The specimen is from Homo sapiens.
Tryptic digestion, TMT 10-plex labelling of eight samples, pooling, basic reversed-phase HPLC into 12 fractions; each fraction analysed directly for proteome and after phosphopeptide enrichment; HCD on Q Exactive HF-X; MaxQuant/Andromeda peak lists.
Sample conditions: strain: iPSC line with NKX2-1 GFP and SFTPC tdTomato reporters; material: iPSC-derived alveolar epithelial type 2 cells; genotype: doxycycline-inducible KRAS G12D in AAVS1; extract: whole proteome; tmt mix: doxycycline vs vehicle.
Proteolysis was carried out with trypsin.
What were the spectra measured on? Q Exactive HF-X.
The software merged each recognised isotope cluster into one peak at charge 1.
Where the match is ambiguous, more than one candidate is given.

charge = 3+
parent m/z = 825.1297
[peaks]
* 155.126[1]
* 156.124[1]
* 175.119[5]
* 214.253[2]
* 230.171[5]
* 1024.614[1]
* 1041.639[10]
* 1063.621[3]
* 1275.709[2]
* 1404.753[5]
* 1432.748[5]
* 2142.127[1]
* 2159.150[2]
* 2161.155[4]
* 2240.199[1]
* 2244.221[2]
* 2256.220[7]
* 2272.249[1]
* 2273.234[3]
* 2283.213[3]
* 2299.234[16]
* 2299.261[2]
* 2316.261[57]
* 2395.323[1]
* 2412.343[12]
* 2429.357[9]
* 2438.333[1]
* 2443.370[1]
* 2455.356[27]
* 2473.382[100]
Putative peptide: [+229.1629]-NK[+229.1629]QTYSTEPNNLK[+229.1629]AR with a sodium ion in place of a proton (+21.982 Da) (unlocalised) - about even, 40%
Observed mass: 2472.367 Da
Matched peaks:
m/z 175.119: y1
m/z 1041.639: y7
m/z 1432.748: b8
m/z 2299.261: b14
m/z 1024.614: y7-NH3
m/z 1275.709: y9-H2O
m/z 1404.753: a8
m/z 2473.382: prec
m/z 230.171: tag ion